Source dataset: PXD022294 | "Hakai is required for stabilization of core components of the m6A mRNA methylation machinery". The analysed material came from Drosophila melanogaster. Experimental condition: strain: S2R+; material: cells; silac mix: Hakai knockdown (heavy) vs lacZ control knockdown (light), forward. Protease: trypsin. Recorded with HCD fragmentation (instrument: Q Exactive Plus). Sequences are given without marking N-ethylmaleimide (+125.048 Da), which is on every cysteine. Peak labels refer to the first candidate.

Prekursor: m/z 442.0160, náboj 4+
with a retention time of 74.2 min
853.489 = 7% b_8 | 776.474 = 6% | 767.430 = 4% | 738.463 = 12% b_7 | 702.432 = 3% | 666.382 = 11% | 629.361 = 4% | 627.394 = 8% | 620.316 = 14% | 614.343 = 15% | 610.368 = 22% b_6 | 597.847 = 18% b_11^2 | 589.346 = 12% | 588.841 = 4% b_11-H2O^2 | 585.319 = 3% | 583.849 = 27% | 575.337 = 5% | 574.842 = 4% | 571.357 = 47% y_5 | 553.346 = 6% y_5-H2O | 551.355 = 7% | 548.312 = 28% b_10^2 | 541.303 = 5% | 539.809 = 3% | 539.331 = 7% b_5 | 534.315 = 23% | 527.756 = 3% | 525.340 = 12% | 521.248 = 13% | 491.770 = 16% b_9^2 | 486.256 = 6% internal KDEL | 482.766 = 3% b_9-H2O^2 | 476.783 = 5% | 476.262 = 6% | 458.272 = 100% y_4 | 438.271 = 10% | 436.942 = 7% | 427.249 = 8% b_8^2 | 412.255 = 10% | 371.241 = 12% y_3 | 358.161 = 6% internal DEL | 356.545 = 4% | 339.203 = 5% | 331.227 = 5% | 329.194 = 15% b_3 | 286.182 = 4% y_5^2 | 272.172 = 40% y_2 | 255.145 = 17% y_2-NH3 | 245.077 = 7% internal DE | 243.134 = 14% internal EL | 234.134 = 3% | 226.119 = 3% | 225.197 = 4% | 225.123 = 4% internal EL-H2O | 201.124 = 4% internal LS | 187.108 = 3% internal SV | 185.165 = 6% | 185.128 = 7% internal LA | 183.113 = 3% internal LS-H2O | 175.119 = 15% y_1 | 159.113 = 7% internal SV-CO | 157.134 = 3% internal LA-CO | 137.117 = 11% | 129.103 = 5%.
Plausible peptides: {"ATRPLAKDELVLSVPR": "99%"}
Formula: C78H137N23O23; Mass error: +5.2 ppm; Matched intensity: 63%; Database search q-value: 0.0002; Order taken from the database: A1-R3, P4-L5